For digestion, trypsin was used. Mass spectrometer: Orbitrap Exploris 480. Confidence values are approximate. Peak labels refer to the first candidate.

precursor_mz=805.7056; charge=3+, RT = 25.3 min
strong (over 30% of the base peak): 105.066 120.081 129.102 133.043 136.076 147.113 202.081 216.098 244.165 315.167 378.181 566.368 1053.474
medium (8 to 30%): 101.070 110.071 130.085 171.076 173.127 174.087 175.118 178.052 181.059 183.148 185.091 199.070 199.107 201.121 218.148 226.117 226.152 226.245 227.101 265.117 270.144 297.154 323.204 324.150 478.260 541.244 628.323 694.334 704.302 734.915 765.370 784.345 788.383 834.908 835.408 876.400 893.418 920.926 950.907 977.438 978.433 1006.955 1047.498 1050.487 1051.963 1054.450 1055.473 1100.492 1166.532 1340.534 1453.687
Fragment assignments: 147.113 y1 | 218.148 y2 | 378.181 y3 | 541.244 y4 | 704.302 y5 | 876.400 y7 | 977.438 y8 | 1340.534 y11 | 950.907 y17^2 | 1100.492 y20^2 | 216.098 b2 | 315.167 b3 | 129.102 y1-H2O | 130.085 y1-NH3 | 201.121 y2-NH3 | 199.070 b2-NH3 | 297.154 b3-H2O | 101.070 imm. Q | 133.043 imm. C(cam) | 136.076 imm. Y
Match: SQVSLSVSSVTPEDTATYYC(+57.02)AK plus a sodium ion in place of a proton (+21.982 Da), site not determined
P(correct): 90%
Alternatives: none found
Neutral mass: 2414.095 Da